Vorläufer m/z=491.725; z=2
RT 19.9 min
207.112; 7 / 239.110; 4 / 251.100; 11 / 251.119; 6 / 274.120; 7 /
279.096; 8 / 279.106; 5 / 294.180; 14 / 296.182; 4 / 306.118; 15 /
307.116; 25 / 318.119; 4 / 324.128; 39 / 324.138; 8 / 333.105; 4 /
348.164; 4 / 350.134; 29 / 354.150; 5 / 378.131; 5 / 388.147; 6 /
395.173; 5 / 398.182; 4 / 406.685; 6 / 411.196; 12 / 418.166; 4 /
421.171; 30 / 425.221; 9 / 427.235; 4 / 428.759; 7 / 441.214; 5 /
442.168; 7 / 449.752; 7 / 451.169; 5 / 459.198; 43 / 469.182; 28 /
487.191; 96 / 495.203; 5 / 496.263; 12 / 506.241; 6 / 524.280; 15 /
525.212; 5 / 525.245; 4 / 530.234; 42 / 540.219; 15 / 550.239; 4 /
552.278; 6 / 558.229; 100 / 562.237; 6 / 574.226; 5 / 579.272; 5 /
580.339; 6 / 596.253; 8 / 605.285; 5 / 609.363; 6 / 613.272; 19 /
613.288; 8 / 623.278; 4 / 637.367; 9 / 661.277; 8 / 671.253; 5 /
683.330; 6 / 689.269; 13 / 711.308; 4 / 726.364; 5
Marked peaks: 294.180 y_2 +FK; 425.221 y_3 +M; 496.263 y_4 +A; 324.128 b_3 +HAD; 487.191 b_4 +Y; 558.229 b_5 +A; 689.269 b_6 +M; 306.118 b_3-H2O; 469.182 b_4-H2O; 540.219 b_5-H2O; 671.253 b_6-H2O; 459.198 a_4; 530.234 a_5; 661.277 a_6; 251.100 int(DY-CO); 279.096 int(DY); 350.134 int(ADY); 421.171 int(ADYA)
Proposed peptides:
  HADYAMFK [0.98]
Molecular formula: C45H63N11O12S; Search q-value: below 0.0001; Precursor neutral mass: 981.435 Da; Residues the ladder does not order: H1-D3, F7-K8

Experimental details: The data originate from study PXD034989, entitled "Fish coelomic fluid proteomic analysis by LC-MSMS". Proteins were subjected to digestion with trypsin. Note that the instrument was timsTOF Pro.